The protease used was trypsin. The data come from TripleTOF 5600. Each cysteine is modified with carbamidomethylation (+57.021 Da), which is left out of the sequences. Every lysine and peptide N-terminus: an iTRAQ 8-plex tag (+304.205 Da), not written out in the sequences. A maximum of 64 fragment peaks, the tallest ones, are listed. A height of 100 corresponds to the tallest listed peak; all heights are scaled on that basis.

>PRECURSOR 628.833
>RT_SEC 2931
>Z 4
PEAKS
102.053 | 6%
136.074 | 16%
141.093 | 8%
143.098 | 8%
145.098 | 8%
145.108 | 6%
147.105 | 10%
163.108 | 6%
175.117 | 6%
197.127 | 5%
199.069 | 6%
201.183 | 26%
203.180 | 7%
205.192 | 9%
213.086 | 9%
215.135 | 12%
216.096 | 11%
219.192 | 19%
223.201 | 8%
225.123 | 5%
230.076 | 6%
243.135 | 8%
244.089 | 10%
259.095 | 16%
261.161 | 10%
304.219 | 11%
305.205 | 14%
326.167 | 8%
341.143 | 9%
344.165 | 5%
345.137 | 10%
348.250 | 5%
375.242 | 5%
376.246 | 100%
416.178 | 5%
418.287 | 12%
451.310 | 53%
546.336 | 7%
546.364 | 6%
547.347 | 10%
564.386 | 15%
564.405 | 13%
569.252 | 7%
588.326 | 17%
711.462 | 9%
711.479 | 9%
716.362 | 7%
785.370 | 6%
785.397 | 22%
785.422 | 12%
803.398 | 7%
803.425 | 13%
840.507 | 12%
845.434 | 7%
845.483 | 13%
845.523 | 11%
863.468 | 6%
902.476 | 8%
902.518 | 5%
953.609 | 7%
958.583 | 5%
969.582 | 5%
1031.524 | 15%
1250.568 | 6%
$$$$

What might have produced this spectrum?
APDQSVELTNEAIEFLK 99%

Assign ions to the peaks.
  451.310 y1
  564.405 y2
  711.479 y3
  840.507 y4
  953.609 y5
  376.246 b1
  588.326 b3
  716.362 b4
  803.425 b5
  902.476 b6
  1031.524 b7
  785.397 b5-H2O
  348.250 a1
  341.143 internal-PDQ
  345.137 internal-TNE
  416.178 internal-TNEA
  102.053 imm(E)

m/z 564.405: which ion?
That's y2 at m/z 564.405, in other words the last 2 residues (LK), charge 1+.